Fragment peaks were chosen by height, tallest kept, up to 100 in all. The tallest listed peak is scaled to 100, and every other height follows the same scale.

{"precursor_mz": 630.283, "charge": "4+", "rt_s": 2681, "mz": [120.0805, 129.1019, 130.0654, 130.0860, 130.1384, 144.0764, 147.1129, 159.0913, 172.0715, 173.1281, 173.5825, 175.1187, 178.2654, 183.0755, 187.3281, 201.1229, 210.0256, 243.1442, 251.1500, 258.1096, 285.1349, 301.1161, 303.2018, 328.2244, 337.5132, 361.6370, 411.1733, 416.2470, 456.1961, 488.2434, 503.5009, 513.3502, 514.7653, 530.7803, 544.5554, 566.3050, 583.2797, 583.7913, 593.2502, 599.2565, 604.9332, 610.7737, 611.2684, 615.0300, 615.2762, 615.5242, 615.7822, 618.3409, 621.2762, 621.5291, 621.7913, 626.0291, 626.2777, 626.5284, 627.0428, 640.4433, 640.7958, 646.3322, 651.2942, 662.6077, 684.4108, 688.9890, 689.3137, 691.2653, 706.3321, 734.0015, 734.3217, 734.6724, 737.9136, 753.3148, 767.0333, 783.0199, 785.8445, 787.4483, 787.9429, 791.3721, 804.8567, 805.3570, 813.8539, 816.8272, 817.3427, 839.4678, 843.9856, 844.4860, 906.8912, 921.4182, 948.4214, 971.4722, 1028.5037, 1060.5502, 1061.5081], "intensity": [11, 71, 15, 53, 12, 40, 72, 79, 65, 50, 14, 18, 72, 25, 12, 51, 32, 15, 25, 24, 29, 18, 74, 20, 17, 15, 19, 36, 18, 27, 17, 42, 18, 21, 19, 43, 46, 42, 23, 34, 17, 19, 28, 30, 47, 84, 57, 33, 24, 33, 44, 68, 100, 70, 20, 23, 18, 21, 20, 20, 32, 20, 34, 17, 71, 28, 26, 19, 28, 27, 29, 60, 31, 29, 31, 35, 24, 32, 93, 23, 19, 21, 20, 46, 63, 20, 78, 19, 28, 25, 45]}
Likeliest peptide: [Carbamyl]-QFHLHWGSSDDHGSEHTVDGVK [80%]
Peak labels: Imm-F at 120.08, y1-H2O at 129.10, y1-NH3 at 130.09, a1 at 144.08, y1 at 147.11, Imm-W at 159.09, b1 at 172.07, y3 at 303.20, b3 at 456.20, y11++ at 583.28, y17+++ at 604.93, b10-H2O++ at 610.77, b10-NH3++ at 611.27, y6 at 618.34, precursor-NH3++++ at 626.03, precursor-NH3++++ M+1 at 626.28, precursor-NH3++++ M+2 at 626.53, y12++ at 640.80, b5-NH3 at 689.31, b5 at 706.33, y20+++ at 734.00, y21+++ at 783.02, y16-H2O++ at 804.86, y16-H2O++ M+1 at 805.36, y16++ at 813.85, y17++ at 906.89, y9 at 971.47, y10 at 1028.50

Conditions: Sample source (organism): Mus musculus. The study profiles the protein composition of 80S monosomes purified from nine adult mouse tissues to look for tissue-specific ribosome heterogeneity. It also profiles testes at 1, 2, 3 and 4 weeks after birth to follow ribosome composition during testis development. Sample details: material: liver; time: adult; extract: 80S ribosome (monosome) proteins. The enzyme used for digestion was trypsin. Instrument used: Orbitrap Fusion Lumos. Fragmentation used: HCD.